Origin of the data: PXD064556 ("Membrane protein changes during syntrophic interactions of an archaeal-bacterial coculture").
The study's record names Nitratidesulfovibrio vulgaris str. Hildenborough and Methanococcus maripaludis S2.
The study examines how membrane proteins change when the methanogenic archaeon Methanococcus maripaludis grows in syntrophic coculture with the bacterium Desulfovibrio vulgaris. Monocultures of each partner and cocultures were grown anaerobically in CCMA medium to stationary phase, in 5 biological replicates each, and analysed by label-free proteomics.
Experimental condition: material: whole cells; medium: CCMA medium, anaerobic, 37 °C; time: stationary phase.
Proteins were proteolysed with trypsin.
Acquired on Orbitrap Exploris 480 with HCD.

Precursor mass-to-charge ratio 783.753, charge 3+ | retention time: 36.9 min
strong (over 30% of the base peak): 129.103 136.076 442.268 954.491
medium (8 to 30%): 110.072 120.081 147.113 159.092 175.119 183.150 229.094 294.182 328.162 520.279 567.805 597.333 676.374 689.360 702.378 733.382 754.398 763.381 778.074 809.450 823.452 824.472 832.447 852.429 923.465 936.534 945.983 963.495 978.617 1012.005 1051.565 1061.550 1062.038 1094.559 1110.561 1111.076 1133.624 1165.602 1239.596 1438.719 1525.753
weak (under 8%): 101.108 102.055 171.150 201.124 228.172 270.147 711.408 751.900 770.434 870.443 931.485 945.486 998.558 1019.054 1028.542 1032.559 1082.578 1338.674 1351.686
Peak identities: 147.11 -> y(1) +K; 294.18 -> y(2) +F; 520.28 -> y(4) +PE; 676.37 -> y(5) +R; 823.45 -> y(6) +F; 936.53 -> y(7) +L; 1051.57 -> y(8) +D; 1165.60 -> y(9) +N; 1351.69 -> y(10) +W; 1438.72 -> y(11) +S; 1525.75 -> y(12) +S; 763.38 -> y(12)++; 870.44 -> y(14)++ +TI; 954.49 -> y(16)++ +PA; 1012.01 -> y(17)++ +D; 1061.55 -> y(18)++ +V; 1111.08 -> y(19)++ +V; 228.17 -> b(2) +KV; 442.27 -> b(4) +VD; 711.41 -> b(7) +PAT; 998.56 -> b(10) +ISS; 1028.54 -> b(18)++; 129.10 -> y(1)-H2O; 945.49 -> y(16)-H2O++; 945.98 -> y(16)-NH3++; 101.11 -> a(1); 778.07 -> precursor-NH3+++; 201.12 -> internal-IS; 270.15 -> internal-PAT; 102.06 -> immonium E; 120.08 -> immonium F; 159.09 -> immonium W
Proposed peptide: KVVDPATISSWNDLFRPEFK (prob. 99%)
Theoretical neutral mass: 2348.2165 Da; Intensity explained: 59%; Source protein: Polyamine ABC transporter, periplasmic polyamine-binding protein (DVU_0095, Q72FW8); Position in protein: 138-157; Species: Nitratidesulfovibrio vulgaris; Order not shown by the fragments: P5-A6, P17-E18